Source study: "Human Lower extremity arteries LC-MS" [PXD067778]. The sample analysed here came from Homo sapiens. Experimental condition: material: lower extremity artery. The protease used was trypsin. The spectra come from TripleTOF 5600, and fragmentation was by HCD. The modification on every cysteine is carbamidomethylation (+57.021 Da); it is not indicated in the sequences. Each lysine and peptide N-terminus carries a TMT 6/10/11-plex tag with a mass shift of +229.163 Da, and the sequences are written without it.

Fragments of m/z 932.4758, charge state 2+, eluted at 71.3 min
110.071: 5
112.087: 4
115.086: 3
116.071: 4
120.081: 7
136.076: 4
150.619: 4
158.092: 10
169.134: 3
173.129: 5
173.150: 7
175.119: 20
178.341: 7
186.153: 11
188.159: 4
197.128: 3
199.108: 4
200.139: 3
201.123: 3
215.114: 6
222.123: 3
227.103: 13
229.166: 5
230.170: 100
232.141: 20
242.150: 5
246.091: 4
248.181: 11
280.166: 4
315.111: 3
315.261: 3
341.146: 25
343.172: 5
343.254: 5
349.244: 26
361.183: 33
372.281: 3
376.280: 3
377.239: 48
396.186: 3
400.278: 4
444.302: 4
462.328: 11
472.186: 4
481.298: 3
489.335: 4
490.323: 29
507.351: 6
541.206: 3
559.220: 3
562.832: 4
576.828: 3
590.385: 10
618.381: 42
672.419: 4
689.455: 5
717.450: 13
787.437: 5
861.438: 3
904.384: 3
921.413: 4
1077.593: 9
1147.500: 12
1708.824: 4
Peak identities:
175.12 y(1)
232.14 y(2)
361.18 y(3)
921.41 y(8)
1147.50 y(10)
377.24 b(1)
490.32 b(2)
618.38 b(3)
717.45 b(4)
158.09 y(1)-NH3
215.11 y(2)-NH3
343.17 y(3)-H2O
904.38 y(8)-NH3
349.24 a(1)
462.33 a(2)
590.39 a(3)
689.46 a(4)
169.13 internal VP-CO
173.13 internal SI-CO
197.13 internal VP
199.11 internal PE-CO
201.12 internal SI
227.10 internal PE
242.15 internal IQ
246.09 internal NM
341.15 internal PEN
472.19 internal PENM
559.22 internal PENMS
112.09 imm R-NH3
120.08 imm F
230.17 cleaved tag
Leading candidate: FIQVPENMSIDEGR (prob. 99%)
PTMs: only the fixed ones | Elemental formula: C78[13C]4H131N20[15N]O26S | Mass error: -1.6 ppm | Bond coverage: 8 of 13 | Source protein: Myotilin (MYOT, Q9UBF9)